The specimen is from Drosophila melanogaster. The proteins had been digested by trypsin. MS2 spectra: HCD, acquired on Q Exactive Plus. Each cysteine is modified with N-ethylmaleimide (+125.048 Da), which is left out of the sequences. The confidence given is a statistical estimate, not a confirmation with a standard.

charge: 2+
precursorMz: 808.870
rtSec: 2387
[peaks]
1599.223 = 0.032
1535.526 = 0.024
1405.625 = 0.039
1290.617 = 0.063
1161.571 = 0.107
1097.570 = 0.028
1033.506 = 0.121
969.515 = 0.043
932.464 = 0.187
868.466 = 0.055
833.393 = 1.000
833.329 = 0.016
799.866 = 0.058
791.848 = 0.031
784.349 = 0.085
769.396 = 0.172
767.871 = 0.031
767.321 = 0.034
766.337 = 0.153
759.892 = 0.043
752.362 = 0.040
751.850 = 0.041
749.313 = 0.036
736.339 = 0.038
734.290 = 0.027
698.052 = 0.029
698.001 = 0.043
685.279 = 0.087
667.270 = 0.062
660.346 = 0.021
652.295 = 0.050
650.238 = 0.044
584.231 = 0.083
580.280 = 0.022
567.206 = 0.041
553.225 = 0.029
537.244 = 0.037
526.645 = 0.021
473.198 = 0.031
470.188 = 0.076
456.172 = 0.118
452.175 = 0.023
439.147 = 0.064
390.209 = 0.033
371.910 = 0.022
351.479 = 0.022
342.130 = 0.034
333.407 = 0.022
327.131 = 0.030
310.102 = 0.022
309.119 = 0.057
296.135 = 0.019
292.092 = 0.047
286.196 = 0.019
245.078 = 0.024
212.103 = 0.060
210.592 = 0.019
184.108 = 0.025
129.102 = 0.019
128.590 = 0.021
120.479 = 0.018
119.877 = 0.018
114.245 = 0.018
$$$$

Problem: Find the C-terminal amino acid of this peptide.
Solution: Residue: arginine (R).

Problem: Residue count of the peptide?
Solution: 14 residues long.

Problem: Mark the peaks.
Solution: 184.108 a2; 212.103 b2; 245.078 int DE; 309.119 b3-H2O; 310.102 b3-NH3; 327.131 b3; 342.130 int PDE; 390.209 y3; 439.147 b4-NH3; 456.172 b4; 470.188 int PDEQ; 537.244 y4; 567.206 b5-NH3; 584.231 b5; 667.270 b6-H2O; 685.279 b6; 736.339 y6; 751.850 y13²⁺; 766.337 b7-H2O; 767.321 b7-NH3; 769.396 y7-CH4SO; 784.349 b7; 799.866 prec-H2O²⁺; 833.393 y7; 868.466 y8-CH4SO; 932.464 y8; 969.515 y9-CH4SO; 1033.506 y9; 1097.570 y10-CH4SO; 1161.571 y10; 1290.617 y11; 1405.625 y12

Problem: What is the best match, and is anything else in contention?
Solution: NPDEQTVPAQM(+15.99)SQR 0.99

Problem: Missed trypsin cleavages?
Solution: Zero missed sites.

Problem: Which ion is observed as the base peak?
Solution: The peak at m/z 833.393 is y7: the last 7 residues (PAQMSQR), charge 1+.

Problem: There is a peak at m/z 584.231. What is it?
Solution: The peak at m/z 584.231 is the ion b5, which here means the first 5 residues (NPDEQ), charge 1+.